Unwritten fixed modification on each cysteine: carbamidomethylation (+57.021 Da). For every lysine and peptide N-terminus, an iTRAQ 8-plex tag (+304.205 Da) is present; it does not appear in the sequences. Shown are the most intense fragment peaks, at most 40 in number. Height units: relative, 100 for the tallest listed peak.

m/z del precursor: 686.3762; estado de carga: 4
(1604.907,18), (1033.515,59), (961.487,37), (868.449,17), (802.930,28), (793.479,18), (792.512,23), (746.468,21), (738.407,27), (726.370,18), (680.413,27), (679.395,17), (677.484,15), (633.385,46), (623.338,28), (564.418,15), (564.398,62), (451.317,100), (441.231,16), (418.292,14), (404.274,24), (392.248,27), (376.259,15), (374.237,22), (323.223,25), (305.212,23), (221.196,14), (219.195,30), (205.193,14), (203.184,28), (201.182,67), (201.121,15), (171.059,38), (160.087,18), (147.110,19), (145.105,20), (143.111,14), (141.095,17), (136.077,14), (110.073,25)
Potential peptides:
#1 SLQLLMDRVDEMSQDIIK 99%
Modified residues: only the fixed ones | Precursor error: -5.8 ppm | Backbone bonds with an ion: 10 of 17 | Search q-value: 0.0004 | Protein match: Eukaryotic translation initiation factor 3 subunit H (Eif3h, Q91WK2) | Precursor neutral mass: 2741.476 Da
What each peak is:
- 305.21: cleaved tag
- 392.25: b1
- 451.32: y1
- 564.40: y2
- 633.39: b3
- 677.48: y3
- 738.41: b10++
- 746.47: b4
- 792.51: y4
- 802.93: b11++
- 868.45: b12++
- 1033.52: b15++

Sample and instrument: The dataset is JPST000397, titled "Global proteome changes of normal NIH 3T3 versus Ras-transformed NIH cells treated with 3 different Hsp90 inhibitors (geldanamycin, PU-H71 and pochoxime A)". Derived from Mus musculus. Recorded for this sample: material: cultured fibroblast cells; time: 24 h treatment; medium: DMEM with 10% fetal bovine serum; mixed in run: normal NIH-3T3 and Ras-transformed NIH-3T3 cells treated with vehicle (DMSO), geldanamycin, PU-H71 or pochoxime A. Cleaved with trypsin. Spectra from TripleTOF 5600.